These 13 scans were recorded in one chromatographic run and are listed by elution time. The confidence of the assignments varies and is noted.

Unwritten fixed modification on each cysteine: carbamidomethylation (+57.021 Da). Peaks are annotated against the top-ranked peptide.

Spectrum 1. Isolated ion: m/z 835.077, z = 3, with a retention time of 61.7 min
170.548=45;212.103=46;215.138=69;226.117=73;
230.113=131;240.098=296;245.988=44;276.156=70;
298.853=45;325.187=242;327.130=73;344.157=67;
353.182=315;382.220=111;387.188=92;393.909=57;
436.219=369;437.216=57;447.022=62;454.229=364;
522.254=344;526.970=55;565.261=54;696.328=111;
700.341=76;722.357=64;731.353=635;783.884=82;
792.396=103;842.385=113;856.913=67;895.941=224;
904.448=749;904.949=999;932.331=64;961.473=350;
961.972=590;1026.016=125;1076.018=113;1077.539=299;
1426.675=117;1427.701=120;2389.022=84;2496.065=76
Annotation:
ion	m/z
y2 +EK	276.156
y6	731.353
y12	1426.675
y15++ +PQR	904.448
y16++ +N	961.473
y18++ +TQ	1076.018
b2 +[Gln->pyro-Glu]-QQ	240.098
b3 +I	353.182
b4 +T	454.229
b6 +QN	696.328
b9 +PQR	1077.539
y3-H2O	387.188
y7-NH3	842.385
y15-NH3++	895.941
b4-H2O	436.219
b5-NH3	565.261
a2	212.103
a3	325.187
internal IT	215.138
internal PQ	226.117
internal TQ	230.113
internal TQN	344.157
internal PQR	382.220
y15++ isotope	904.949
y16++ isotope	961.972
Top candidate: [Gln->pyro-Glu]-QQITQNPQRPVNEQQPQTEEK - 90%
Calculated monoisotopic mass: 2502.2099 Da; Share of listed intensity explained: 80%; Residues whose order the peaks leave open: Q1-Q2, P7-R9, P10-Q15, P16-E19, E20-K21

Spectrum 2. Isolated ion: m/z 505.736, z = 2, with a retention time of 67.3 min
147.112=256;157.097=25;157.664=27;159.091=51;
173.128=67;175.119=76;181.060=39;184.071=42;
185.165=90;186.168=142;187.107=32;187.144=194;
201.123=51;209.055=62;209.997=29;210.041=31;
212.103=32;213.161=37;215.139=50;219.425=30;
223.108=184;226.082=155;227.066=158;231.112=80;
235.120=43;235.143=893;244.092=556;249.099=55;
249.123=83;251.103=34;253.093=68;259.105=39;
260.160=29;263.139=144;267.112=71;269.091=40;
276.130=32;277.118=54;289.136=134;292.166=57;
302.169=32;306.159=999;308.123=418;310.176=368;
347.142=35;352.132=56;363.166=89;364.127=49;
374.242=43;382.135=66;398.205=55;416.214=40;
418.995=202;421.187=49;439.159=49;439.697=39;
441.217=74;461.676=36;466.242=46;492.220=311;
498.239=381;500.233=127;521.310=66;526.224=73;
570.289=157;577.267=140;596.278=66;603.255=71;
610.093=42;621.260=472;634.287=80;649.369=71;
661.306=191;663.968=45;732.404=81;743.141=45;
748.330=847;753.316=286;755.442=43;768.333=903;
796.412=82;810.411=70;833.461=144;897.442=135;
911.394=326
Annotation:
ion	m/z
y1 +K	147.112
y2 +Y	310.176
y3 +M	441.217
y4 +G	498.239
y5 +Y	661.306
y6 +S	748.330
y7 +Y	911.394
b2 +VY	263.139
y2-H2O	292.166
a2	235.143
internal SYG	308.123
internal YGM	352.132
Top candidate: VYSYGMYK - 99%
Calculated monoisotopic mass: 1009.4579 Da; Share of listed intensity explained: 33%; Residues whose order the peaks leave open: none

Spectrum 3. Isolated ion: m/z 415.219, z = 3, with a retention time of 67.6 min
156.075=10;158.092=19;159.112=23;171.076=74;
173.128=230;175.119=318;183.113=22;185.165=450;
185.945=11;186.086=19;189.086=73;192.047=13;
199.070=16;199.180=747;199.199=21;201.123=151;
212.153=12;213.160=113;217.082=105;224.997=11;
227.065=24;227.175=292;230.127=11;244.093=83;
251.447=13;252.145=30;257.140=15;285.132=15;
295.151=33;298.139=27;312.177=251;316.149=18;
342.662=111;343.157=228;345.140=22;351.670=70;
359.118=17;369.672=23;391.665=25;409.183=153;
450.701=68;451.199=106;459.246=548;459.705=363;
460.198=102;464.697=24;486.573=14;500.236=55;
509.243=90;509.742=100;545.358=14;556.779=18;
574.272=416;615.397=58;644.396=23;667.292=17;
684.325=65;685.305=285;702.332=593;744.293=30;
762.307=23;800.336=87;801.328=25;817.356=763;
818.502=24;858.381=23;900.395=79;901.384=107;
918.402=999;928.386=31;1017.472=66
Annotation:
ion	m/z
y1 +R	175.119
y2 +H	312.177
y3 +F	459.246
y3++	230.127
y4 +D	574.272
y5 +Q	702.332
y5++	351.670
y6 +D	817.356
y6++	409.183
y7 +T	918.402
y7++	459.705
y8 +V	1017.472
y8++	509.243
b2 +IL	227.175
y1-NH3	158.092
y2-NH3	295.151
y5-H2O	684.325
y5-NH3	685.305
y5-H2O++	342.662
y5-NH3++	343.157
y6-NH3	800.336
y7-H2O	900.395
y7-NH3	901.384
y7-H2O++	450.701
y8-H2O++	500.236
y9-H2O++	556.779
a2	199.180
internal VT-CO	173.128
internal VT-H2O	183.113
internal LV-CO	185.165
internal TD-CO	189.086
internal TD-H2O	199.070
internal VT	201.123
internal LV	213.160
internal TD	217.082
internal DQ	244.093
internal FH-CO	257.140
internal FH	285.132
internal VTD-H2O	298.139
internal VTD	316.149
internal TDQ	345.140
internal DQD	359.118
y8++ isotope	509.742
Top candidate: ILVTDQDFHR - 99%
Calculated monoisotopic mass: 1242.6357 Da; Share of listed intensity explained: 91%; Residues whose order the peaks leave open: none

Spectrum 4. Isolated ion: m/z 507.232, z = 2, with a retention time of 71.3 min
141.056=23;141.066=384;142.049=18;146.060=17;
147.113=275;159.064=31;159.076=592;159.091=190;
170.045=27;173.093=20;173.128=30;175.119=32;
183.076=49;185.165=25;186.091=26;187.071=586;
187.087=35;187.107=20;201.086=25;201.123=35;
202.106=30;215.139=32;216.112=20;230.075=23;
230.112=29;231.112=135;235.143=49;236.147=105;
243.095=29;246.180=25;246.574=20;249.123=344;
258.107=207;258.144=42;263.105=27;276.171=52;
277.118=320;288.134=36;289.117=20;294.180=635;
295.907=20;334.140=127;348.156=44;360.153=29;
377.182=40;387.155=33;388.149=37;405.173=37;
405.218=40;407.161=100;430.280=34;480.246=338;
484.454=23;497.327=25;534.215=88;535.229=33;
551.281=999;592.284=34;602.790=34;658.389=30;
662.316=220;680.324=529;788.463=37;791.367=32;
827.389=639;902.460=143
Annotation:
ion	m/z
y1 +K	147.113
y2 +F	294.180
y4 +GE	480.246
y5 +A	551.281
y6 +E	680.324
y7 +F	827.389
b2 +GE	187.071
b3 +F	334.140
b5 +EA	534.215
y2-H2O	276.171
y6-H2O	662.316
a2	159.076
internal EA-CO	173.093
internal EA-H2O	183.076
internal EA	201.086
internal EF-CO	249.123
internal EAG	258.107
internal EF	277.118
internal FEA	348.156
Top candidate: GEFEAGEFK - 99%
Calculated monoisotopic mass: 1012.4502 Da; Share of listed intensity explained: 73%; Residues whose order the peaks leave open: G1-E2, G6-E7

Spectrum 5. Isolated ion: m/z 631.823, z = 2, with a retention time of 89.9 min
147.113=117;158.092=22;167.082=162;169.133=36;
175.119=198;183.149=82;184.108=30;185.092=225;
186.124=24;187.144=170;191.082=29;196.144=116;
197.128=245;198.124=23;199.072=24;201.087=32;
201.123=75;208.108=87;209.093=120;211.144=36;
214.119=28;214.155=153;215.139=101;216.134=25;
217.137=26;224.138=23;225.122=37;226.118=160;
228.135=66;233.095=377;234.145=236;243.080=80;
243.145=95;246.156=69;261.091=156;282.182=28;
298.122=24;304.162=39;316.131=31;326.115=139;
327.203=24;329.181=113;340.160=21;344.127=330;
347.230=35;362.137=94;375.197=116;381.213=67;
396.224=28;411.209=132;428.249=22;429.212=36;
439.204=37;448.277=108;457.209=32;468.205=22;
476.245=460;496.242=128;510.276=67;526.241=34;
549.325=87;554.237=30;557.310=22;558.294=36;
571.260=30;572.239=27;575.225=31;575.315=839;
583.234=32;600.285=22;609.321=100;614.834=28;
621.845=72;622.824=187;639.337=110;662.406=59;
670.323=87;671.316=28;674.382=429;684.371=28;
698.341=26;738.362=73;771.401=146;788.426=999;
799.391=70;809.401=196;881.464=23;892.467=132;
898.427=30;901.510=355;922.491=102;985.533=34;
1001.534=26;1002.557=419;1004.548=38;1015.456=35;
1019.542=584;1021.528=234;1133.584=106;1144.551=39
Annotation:
ion	m/z
y1 +R	175.119
y2 +E	304.162
y3 +A	375.197
y4 +T	476.245
y5 +V	575.315
y6 +V	674.382
y7 +N	788.426
y8 +L	901.510
y9 +T	1002.557
b2 +EM	261.091
b3 +T	362.137
y1-NH3	158.092
y5-H2O	557.310
y6-NH3++	329.181
y7-NH3	771.401
y9-NH3	985.533
b2-H2O	243.080
b3-H2O	344.127
b4-H2O	457.209
b5-H2O	571.260
b5-NH3	572.239
b6-H2O	670.323
a2	233.095
parent-H2O++	622.824
internal NV-CO	186.124
internal TL-CO	187.144
internal TL-H2O	197.128
internal AE	201.087
internal VT	201.123
internal NV	214.119
internal TL	215.139
internal LN	228.135
internal LNV	327.203
internal TLNV	428.249
Top candidate: EMTLNVVTAER - 99%
Calculated monoisotopic mass: 1261.6336 Da; Share of listed intensity explained: 55%; Residues whose order the peaks leave open: E1-M2
Probable co-eluting peptide: KNPLAELDFSK, 2+, precursor 631.34. Ions: y1 147.113, y2 234.145, b2 243.145, y3 381.213, y4 496.242, y5 609.321, y6 738.362, y7 809.401, y8 922.491, y9 1019.542, y10 1133.584

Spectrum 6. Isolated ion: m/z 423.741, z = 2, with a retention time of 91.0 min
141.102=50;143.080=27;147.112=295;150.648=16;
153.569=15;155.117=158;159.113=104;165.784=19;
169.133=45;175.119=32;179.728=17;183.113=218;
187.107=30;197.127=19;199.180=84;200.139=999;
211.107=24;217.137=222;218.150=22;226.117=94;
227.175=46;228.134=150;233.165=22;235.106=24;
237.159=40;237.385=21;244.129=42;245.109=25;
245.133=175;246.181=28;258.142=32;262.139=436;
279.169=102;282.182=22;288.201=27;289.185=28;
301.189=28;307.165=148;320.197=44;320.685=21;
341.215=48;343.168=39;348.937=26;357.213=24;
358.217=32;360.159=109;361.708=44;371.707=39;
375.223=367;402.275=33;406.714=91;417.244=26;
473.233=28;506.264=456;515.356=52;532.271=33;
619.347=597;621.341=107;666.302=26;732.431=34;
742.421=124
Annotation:
ion	m/z
y1 +K	147.112
y2 +D	262.139
y3 +L	375.223
y4 +M	506.264
y5 +L	619.347
y6 +L	732.431
b2 +NL	228.134
b3 +L	341.215
y2-H2O	244.129
y2-NH3	245.109
y3-H2O	357.213
b2-NH3	211.107
a2	200.139
internal LL-CO	199.180
internal LM-CO	217.137
internal LL	227.175
internal LM	245.133
internal LLM	358.217
internal MLD	360.159
Top candidate: NLLMLDK - 99%
Calculated monoisotopic mass: 845.4681 Da; Share of listed intensity explained: 66%; Residues whose order the peaks leave open: none

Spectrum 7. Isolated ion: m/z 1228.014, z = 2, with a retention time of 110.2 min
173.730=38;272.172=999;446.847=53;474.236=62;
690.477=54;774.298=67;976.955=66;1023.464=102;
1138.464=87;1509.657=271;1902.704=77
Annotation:
ion	m/z
y2 +PR	272.172
y4 +SD	474.236
y13	1509.657
Top candidate: TASFNYDM[Oxidation]PQFDDGNYVSDPR - 60%

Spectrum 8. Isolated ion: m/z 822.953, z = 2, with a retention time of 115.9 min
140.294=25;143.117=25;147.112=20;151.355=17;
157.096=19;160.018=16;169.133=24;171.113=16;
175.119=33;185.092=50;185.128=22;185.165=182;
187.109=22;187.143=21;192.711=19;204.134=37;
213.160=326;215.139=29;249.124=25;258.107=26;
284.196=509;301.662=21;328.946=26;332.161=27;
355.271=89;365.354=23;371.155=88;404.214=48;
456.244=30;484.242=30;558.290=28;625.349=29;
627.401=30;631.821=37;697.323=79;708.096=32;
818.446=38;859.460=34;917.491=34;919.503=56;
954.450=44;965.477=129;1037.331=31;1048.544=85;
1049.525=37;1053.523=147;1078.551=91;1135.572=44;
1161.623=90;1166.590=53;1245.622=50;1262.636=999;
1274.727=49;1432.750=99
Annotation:
ion	m/z
y8	965.477
y9 +L	1078.551
y11 +PS	1262.636
y11++	631.821
y13 +AV	1432.750
b2 +IV	213.160
b3 +A	284.196
y2-H2O	258.107
a2	185.165
internal VA-CO	143.117
internal PS-CO	157.096
internal VA	171.113
internal PS	185.092
Top candidate: IVAVPSLGYRLEAQE - 90%
Calculated monoisotopic mass: 1643.8883 Da; Share of listed intensity explained: 60%; Residues whose order the peaks leave open: I1-V2, P5-S6, G8-E15

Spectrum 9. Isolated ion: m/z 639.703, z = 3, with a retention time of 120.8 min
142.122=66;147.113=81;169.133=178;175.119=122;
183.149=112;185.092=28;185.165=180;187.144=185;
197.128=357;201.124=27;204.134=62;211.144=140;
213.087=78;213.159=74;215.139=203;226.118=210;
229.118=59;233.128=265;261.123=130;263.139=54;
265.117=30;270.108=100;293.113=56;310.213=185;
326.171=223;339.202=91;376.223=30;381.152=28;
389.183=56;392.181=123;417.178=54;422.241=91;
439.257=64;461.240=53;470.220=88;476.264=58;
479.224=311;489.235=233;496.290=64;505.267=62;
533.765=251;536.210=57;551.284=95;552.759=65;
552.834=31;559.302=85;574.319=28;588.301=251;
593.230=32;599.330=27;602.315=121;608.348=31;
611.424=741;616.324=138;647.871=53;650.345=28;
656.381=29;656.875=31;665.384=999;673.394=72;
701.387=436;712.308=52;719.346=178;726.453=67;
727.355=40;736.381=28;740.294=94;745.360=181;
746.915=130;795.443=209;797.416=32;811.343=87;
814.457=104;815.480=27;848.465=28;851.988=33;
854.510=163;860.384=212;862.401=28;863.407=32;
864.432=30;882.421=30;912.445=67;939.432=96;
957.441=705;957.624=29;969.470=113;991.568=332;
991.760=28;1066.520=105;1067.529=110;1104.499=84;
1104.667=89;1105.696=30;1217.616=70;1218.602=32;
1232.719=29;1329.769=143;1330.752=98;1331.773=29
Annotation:
ion	m/z
y1 +R	175.119
y5	611.424
y6 +D	726.453
y7 +Q	854.510
y8 +H	991.568
y8++	496.290
y9 +L	1104.667
y9++	552.834
y10 +Q	1232.719
y11 +P	1329.769
y11++	665.384
y12++ +Y	746.915
y13++ +P	795.443
y14++ +L	851.988
b2 +LT	215.139
y10-NH3++	608.348
y11-H2O++	656.381
y11-NH3++	656.875
b2-H2O	197.128
b3-H2O	310.213
a2	187.144
internal DPL	326.171
internal PQL	339.202
internal HQD	381.152
internal YPQ	389.183
internal PQLH	476.264
internal PQLHQD	719.346
internal PYPQLH	736.381
Top candidate: LTLPYPQLHQDPLIIR - 99%
Calculated monoisotopic mass: 1916.0884 Da; Share of listed intensity explained: 40%; Residues whose order the peaks leave open: L1-T2, P12-I15
Probable co-eluting peptide: IPVEYVLFPDEGHGFAK, 3+, precursor 640.00. Ions: y1 147.113, b2 211.144, y4 422.241, b4 439.257, y5 559.302, b5 602.315, y6 616.324, b6 701.387, y7 745.360, y9 957.441

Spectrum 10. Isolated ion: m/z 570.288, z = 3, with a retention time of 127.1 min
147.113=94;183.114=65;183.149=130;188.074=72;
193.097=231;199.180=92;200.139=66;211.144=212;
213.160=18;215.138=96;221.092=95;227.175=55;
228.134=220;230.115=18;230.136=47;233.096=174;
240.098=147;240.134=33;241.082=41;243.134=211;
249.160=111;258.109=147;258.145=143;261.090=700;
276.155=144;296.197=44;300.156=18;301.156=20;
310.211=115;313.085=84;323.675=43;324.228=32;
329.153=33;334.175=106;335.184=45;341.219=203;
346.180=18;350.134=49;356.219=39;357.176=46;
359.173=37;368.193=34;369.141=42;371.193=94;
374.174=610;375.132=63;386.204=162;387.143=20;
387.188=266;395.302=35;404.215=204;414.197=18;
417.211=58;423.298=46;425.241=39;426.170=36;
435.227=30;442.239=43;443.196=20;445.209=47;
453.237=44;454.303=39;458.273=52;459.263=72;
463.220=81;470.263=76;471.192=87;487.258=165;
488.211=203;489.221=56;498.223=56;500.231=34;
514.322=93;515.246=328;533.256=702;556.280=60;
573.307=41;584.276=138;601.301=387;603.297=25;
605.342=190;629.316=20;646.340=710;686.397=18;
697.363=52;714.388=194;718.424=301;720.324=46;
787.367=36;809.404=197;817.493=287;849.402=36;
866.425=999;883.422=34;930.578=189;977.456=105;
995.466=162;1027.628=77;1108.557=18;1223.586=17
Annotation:
ion	m/z
y1 +K	147.113
y2 +E	276.155
y3 +Q	404.215
y4 +E	533.256
y5 +I	646.340
y5++	323.675
y6 +Y	809.404
y7 +G	866.425
y8 +E	995.466
y9 +L	1108.557
b2 +ME	261.090
b3 +I	374.174
b4 +I	487.258
b5 +N	601.301
b6 +L	714.388
y2-H2O	258.145
y3-H2O	386.204
y3-NH3	387.188
y4-H2O	515.246
y5-NH3	629.316
y7-NH3	849.402
y8-H2O	977.456
b5-NH3	584.276
b6-NH3	697.363
b8-NH3	883.422
a2	233.096
a3	346.180
a4	459.263
a5	573.307
internal GY-CO	193.097
internal II-CO	199.180
internal IN-CO	200.139
internal EI-CO	215.138
internal GY	221.092
internal II	227.175
internal IN	228.134
internal EQ-CO	230.115
internal EQ-H2O	240.098
internal EI	243.134
internal EQ	258.109
internal LEG	300.156
internal GYI	334.175
internal IIN	341.219
internal EGY	350.134
internal EII	356.219
internal NLE	357.176
internal IEQ	371.193
internal NLEG	414.197
internal IINL	454.303
internal LEGY	463.220
internal EIIN	470.263
internal IEQE	500.231
Top candidate: MEIINLEGYIEQEK - 99%
Calculated monoisotopic mass: 1707.8389 Da; Share of listed intensity explained: 72%; Residues whose order the peaks leave open: M1-E2

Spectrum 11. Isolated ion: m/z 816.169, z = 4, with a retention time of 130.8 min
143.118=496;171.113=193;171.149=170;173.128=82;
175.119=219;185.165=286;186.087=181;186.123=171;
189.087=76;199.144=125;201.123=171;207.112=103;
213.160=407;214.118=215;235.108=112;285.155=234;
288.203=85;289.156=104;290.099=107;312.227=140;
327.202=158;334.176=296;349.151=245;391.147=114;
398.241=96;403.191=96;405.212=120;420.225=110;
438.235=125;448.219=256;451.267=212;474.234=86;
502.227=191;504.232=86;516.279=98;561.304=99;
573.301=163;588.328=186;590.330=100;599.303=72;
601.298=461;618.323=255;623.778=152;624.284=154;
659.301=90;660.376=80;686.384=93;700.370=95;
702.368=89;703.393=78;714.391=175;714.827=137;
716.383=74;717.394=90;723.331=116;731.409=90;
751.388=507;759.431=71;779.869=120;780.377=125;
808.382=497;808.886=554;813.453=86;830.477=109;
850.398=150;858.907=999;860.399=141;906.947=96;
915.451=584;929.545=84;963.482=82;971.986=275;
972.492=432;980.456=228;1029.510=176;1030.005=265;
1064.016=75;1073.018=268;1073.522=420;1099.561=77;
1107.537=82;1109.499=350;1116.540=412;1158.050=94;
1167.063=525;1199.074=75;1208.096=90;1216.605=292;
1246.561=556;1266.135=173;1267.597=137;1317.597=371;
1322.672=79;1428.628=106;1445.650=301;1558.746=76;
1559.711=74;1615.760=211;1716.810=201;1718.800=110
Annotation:
ion	m/z
y1 +R	175.119
y2 +L	288.203
y3 +Y	451.267
y4 +H	588.328
y5 +Y	751.388
y7 +ND	980.456
y8 +E	1109.499
y9 +H	1246.561
y9++	623.778
y10 +A	1317.597
y10++	659.301
y11 +Q	1445.650
y11++	723.331
y12 +I	1558.746
y12++	779.869
y13 +G	1615.760
y13++	808.382
y14 +T	1716.810
y14++	858.907
y15++ +L	915.451
y16++ +L	971.986
y17++ +D	1029.510
y18++ +S	1073.018
y19++ +S	1116.540
y20++ +T	1167.063
y21++ +V	1216.605
y22++ +V	1266.135
y23++ +I	1322.672
b2 +GI	171.113
b3 +Y	334.176
b4 +A	405.212
b6 +NV	618.323
b7 +I	731.409
b8 +V	830.477
b9 +V	929.545
y11-NH3	1428.628
y14-NH3++	850.398
y16-NH3++	963.482
y18-H2O++	1064.016
y19-H2O++	1107.537
y20-H2O++	1158.050
b5-NH3	502.227
b6-NH3	601.298
b8-NH3	813.453
a2	143.118
a6	590.330
internal VV-CO	171.149
internal VT-CO	173.128
internal VI-CO	185.165
internal AN	186.087
internal NV-CO	186.123
internal TS	189.087
internal VV	199.144
internal VT	201.123
internal YA-CO	207.112
internal VI	213.160
internal NV	214.118
internal YA	235.108
internal ANV	285.155
internal SSD	290.099
internal VIV	312.227
internal NVI	327.202
internal YAN	349.151
internal TSSD	391.147
internal ANVI	398.241
internal YANV	448.219
y9++ isotope	624.284
y12++ isotope	780.377
y13++ isotope	808.886
y16++ isotope	972.492
y17++ isotope	1030.005
y18++ isotope	1073.522
Top candidate: GIYANVIVVTSSDLLTGIQAHENDYHYLR - 99%
Calculated monoisotopic mass: 3260.6466 Da; Share of listed intensity explained: 86%; Residues whose order the peaks leave open: G1-I2, N5-V6, N23-D24

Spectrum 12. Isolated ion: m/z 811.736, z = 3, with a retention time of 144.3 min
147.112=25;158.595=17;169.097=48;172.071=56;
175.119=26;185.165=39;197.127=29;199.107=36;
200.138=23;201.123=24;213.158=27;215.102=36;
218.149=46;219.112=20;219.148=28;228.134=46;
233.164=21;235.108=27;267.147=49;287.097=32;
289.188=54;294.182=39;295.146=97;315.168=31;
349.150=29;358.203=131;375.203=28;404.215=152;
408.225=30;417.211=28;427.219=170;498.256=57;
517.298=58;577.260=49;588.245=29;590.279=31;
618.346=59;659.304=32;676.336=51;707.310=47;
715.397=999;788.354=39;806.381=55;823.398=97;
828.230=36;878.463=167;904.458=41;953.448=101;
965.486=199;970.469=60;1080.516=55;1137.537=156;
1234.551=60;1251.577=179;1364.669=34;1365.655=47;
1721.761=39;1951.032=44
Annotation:
ion	m/z
y1 +K	147.112
y2 +A	218.149
y3 +A	289.188
y4 +D	404.215
y5 +L	517.298
y6 +T	618.346
y7 +P	715.397
y7++	358.203
y8 +Y	878.463
y9 +S	965.486
y10 +D	1080.516
y11 +G	1137.537
y12 +N	1251.577
y13 +L	1364.669
b2 +VD	215.102
b6	676.336
b7 +F	823.398
b8 +F	970.469
y2-H2O	200.138
y2-NH3	201.123
y12-NH3	1234.551
b6-NH3	659.304
b7-NH3	806.381
b8-NH3	953.448
internal NG	172.071
internal VL-CO	185.165
internal PT	199.107
internal VL	213.158
internal NL	228.134
internal FS	235.108
internal FF-CO	267.147
internal NGD	287.097
internal FF	295.146
internal SNL	315.168
internal FSN	349.150
internal NLF	375.203
internal LFF	408.225
internal PTLD	427.219
internal PTLDA	498.256
Top candidate: VDFSNLFFVLNGDSYPTLDAAK - 99%
Calculated monoisotopic mass: 2432.1900 Da; Share of listed intensity explained: 85%; Residues whose order the peaks leave open: V1-D2, F3-L6

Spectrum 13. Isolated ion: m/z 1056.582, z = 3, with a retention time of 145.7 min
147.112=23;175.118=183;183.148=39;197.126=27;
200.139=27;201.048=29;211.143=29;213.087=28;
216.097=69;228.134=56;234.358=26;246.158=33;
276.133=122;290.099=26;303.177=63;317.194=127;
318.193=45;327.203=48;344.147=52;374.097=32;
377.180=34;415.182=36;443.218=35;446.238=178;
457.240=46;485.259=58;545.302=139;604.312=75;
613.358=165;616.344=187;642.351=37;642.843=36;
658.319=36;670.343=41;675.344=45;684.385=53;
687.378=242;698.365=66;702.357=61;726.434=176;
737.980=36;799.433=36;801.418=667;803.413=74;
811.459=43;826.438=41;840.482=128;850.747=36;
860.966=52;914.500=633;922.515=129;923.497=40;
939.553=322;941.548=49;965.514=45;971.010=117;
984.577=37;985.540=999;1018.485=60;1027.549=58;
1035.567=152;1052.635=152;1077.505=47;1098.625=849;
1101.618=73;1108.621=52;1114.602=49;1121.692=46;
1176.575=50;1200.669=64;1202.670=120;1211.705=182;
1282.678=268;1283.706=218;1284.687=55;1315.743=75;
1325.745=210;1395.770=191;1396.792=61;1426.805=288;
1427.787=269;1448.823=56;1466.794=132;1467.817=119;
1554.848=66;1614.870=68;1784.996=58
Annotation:
ion	m/z
y1 +R	175.118
y2 +A	246.158
y3 +A	317.194
y4 +E	446.238
y5 +V	545.302
y6 +A	616.344
y7 +A	687.378
y8 +N	801.418
y9 +L	914.500
y10 +A	985.540
y11 +L	1098.625
y12 +L	1211.705
y13 +N	1325.745
y14 +T	1426.805
y15 +Q	1554.848
b5	613.358
b6 +I	726.434
b7 +N	840.482
b8 +V	939.553
b9 +I	1052.635
b11 +DD	1282.678
b12 +I	1395.770
b13 +A	1466.794
b18++	1035.567
y7-NH3	670.343
b8-NH3	922.515
b13-H2O	1448.823
internal IN-CO	200.139
internal TN	216.097
internal IN	228.134
internal FQ	276.133
internal INV	327.203
internal IDD	344.147
internal FQT	377.180
internal DDIA	415.182
internal QTNL	457.240
internal IEEI	485.259
Top candidate: KIEEIINVIDDIAFQTNLLALNAAVEAAR - 99%
Calculated monoisotopic mass: 3166.7238 Da; Share of listed intensity explained: 72%; Residues whose order the peaks leave open: K1-I5

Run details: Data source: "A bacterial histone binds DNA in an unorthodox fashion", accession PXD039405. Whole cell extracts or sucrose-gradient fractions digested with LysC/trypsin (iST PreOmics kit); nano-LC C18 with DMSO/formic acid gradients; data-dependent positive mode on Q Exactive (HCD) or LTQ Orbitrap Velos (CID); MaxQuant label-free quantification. Recorded for this sample: organism: Bdellovibrio bacteriovorus; material: cells; extract: whole cell extract; method: Q Exactive, HCD, 120 min gradient. Protease: trypsin. These are HCD spectra.